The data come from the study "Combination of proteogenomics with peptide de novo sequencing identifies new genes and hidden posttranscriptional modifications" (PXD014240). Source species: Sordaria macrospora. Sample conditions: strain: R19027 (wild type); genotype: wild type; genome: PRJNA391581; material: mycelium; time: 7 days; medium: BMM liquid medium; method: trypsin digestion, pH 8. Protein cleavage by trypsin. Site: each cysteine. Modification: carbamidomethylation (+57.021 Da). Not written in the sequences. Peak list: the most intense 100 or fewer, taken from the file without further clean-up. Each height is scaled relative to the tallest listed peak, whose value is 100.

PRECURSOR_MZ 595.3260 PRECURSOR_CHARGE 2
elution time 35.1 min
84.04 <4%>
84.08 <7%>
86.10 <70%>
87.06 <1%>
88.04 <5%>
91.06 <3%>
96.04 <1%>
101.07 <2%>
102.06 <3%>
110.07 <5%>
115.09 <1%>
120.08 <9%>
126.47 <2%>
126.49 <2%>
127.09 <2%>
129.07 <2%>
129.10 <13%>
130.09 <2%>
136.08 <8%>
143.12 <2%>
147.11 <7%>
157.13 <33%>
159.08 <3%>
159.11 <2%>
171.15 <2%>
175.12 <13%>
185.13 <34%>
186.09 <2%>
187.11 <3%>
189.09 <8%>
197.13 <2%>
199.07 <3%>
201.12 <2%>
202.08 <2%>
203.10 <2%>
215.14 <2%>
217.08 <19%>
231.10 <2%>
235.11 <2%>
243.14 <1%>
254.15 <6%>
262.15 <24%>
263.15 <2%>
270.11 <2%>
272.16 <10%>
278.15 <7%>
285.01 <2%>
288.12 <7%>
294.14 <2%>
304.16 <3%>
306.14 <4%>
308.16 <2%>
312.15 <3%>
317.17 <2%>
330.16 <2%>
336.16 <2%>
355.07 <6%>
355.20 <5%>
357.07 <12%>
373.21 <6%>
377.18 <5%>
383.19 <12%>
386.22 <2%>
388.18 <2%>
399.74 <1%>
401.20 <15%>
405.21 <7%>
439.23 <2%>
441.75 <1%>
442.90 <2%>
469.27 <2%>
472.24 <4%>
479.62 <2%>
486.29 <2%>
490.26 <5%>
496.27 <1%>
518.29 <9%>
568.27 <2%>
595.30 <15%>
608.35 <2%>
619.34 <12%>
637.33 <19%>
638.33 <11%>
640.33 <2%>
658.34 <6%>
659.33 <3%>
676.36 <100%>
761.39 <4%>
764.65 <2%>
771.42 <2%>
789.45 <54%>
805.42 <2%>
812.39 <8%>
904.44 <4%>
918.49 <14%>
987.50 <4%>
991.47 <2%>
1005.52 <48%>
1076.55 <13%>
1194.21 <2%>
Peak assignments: 676.36: y_6 | 86.10: imm(L/I) | 789.45: y_7 | 1005.52: y_9 | 185.13: b_2 | 157.13: a_2 | 217.08: int. SE | 401.20: b_4 | 918.49: y_8 | 1076.55: y_10 | 175.12: y_1 | 383.19: b_4-18 | 619.34: y_5 | 272.16: b_3 | 518.29: y_4 | 189.09: int. SE-28 | 288.12: int. ASE | 405.21: y_3 | 254.15: b_3-18 | 373.21: a_4 | 84.04: imm(E-18) | 987.50: y_9-18 | 199.07: int. SE-18 | 659.33: y_6-17 | 304.16: y_2 | 159.08: int. AS | 102.06: imm(E) | 270.11: int. ASE-18 | 388.18: y_3-17 | 231.10: int. TE | 203.10: int. TE-28 | 386.22: y_7-18^2 | 215.14: int. TI | 197.13: int. TI-18 | 496.27: b_5-18 | 243.14: int. EI
Possible peptides:
1. LASEIGTITER, probability 99%
Chemical formula: C50H88N14O19
Calculated monoisotopic mass: 1188.6350 Da
Mass error: +2.0 ppm
Cleavages seen: 10 of 10
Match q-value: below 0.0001
Protein match: Zn(2)-C6 fungal-type domain-containing protein (SMACR_00514, A0A8S9A0Y8)
Residues: 663-673
Protein's organism: Sordaria macrospora
Precursor neutral mass: 1188.637 Da
Order not fixed by the main ion series: none